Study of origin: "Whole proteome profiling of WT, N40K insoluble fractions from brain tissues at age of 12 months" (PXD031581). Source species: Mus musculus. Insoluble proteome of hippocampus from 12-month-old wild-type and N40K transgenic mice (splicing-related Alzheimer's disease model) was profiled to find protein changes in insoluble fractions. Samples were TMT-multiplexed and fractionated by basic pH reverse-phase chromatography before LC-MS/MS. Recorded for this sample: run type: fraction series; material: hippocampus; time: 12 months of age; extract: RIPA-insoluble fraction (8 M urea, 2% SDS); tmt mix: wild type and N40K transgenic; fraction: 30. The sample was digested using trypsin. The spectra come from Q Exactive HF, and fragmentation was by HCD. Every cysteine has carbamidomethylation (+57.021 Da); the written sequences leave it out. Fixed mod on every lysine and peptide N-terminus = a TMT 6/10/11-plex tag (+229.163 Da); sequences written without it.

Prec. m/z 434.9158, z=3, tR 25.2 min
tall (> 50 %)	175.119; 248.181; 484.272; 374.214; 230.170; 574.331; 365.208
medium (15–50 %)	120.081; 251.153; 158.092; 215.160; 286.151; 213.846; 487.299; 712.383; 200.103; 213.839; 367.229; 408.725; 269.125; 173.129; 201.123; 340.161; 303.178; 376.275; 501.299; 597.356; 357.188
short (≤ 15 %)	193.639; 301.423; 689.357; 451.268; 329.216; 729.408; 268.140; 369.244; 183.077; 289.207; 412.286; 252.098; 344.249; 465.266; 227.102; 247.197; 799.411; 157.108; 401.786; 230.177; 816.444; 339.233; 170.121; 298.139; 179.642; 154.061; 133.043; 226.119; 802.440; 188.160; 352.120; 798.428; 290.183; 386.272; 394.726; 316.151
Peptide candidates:
- RDIDSLAQR 99%
Formula: C51[13C]4H96N17[15N]O18
Matched intensity: 62%
Backbone bonds with an ion: 8 of 8
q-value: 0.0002
Protein: Protein ERGIC-53 (Lman1, Q9D0F3)
Residues: 455-463
Protein's organism: Mus musculus
Matched peaks: 157.108: y1-H2O; 158.092: y1-NH3; 173.129: int. SL-CO; 175.119: y1; 193.639: b1²⁺; 200.103: int. AQ; 201.123: int. SL; 230.170: tag ion; 251.153: b2²⁺; 286.151: y2-NH3; 298.139: int. IDS-H2O; 303.178: y2; 316.151: int. IDS; 357.188: y3-NH3; 365.208: b4²⁺; 374.214: y3; 386.272: b1; 408.725: b5²⁺; 465.266: b6²⁺; 484.272: b2-NH3; 487.299: y4; 501.299: b2; 574.331: y5; 597.356: b3-NH3; 689.357: y6; 712.383: b4-NH3; 729.408: b4; 798.428: b5-H2O; 799.411: b5-NH3; 802.440: y7; 816.444: b5